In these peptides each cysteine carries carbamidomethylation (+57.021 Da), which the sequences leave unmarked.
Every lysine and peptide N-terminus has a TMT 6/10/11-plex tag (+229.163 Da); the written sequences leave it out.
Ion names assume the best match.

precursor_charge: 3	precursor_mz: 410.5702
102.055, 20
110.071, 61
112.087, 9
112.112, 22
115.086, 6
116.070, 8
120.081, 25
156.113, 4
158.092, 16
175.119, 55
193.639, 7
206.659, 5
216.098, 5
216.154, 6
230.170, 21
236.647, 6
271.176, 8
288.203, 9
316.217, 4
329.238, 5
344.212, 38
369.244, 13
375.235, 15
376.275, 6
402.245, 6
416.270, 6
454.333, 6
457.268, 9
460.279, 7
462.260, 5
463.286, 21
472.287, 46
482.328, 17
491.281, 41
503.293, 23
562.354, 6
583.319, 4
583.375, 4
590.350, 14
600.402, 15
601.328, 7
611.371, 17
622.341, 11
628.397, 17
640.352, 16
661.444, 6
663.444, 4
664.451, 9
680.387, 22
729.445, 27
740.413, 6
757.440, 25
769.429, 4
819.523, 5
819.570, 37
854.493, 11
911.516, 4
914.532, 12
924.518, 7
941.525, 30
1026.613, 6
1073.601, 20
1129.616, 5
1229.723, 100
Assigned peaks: 175.119 y1 +R | 288.203 y2 +L | 402.245 y3 +N | 503.293 y4 +T | 640.352 y5 +H | 344.212 b1 +N | 491.281 b2 +F | 590.350 b3 +V | 158.092 y1-NH3 | 271.176 y2-NH3 | 622.341 y5-H2O | 316.217 a1 | 463.286 a2 | 562.354 a3 | 110.071 H immonium | 112.087 R-NH3 immonium | 120.081 F immonium | 230.170 cleaved tag
Match: NFVHTNLR
Match probability: 0.99
Competing matches: nothing close
Mods: only the fixed ones | Error: +0.7 ppm | Cleavages seen: 7 of 7 | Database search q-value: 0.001 | Protein: Large ribosomal subunit protein uL4 (RPL4, P36578) | Taxon: Homo sapiens | Peptide ends: one end was not made by the enzyme

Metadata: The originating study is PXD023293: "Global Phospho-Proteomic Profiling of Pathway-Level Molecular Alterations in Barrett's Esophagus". This sample is of Homo sapiens origin. Conditions of this sample: material: esophageal biopsy; multiplexed: Barrett's esophagus, paired adjacent normal and non-Barrett's control biopsies. Peptides were generated by digestion with trypsin. Measured on Q Exactive HF-X. Charge deconvolution was applied to those fragments whose charge was readable.